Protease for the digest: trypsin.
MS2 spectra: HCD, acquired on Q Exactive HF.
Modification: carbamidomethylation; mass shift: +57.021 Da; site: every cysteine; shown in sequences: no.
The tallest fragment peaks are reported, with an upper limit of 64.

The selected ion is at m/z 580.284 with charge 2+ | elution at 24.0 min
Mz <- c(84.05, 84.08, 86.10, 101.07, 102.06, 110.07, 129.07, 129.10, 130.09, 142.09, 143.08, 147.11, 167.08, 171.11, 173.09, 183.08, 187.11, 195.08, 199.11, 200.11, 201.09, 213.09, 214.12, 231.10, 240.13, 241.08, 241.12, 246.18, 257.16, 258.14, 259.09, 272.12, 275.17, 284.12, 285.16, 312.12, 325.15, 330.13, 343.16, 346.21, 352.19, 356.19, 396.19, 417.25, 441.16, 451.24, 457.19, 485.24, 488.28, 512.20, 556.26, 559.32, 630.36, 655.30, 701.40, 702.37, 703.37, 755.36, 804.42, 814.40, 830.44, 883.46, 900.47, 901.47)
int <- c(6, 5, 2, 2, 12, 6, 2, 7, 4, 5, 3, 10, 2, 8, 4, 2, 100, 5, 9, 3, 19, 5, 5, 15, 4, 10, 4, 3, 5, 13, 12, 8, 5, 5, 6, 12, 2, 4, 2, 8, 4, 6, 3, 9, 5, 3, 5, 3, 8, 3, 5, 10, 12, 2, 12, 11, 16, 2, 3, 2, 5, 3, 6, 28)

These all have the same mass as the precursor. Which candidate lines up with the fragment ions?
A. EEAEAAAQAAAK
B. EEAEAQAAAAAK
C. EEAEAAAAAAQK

Answer C: EEAEAAAAAAQK.

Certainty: 99%
Annotated peaks: 84.05: imm(E-H2O), 84.08: imm(K-NH3), 101.07: imm(Q), 102.06: a(1), 129.10: y(1)-H2O, 130.09: y(1)-NH3, 147.11: y(1), 214.12: int AAA, 231.10: a(2), 241.08: b(2)-H2O, 257.16: y(2)-H2O, 258.14: y(2)-NH3, 259.09: b(2), 272.12: int AEA, 275.17: y(2), 285.16: int AAAA, 312.12: b(3)-H2O, 330.13: b(3), 343.16: int AEAA, 346.21: y(3), 417.25: y(4), 441.16: b(4)-H2O, 451.24: y(10)++, 488.28: y(5), 512.20: b(5)-H2O, 559.32: y(6), 630.36: y(7), 701.40: y(8), 830.44: y(9), 883.46: y(10)-H2O, 901.47: y(10)